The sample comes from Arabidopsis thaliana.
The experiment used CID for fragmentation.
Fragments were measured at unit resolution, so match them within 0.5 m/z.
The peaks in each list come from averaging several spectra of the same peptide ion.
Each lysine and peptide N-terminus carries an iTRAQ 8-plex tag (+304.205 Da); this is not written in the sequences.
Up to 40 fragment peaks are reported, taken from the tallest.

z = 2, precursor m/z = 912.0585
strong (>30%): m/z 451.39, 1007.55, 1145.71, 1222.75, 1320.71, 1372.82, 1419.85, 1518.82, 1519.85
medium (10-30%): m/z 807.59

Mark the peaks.
y1 +K = 451.39 | y4 +EVQ = 807.59 | y6 +AE = 1007.55 | y9 +VLT = 1320.71 | y10 +V = 1419.85 | b8 = 1145.71 | b10 +VQ = 1372.82

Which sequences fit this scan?
VVVLTAEEVQK 99%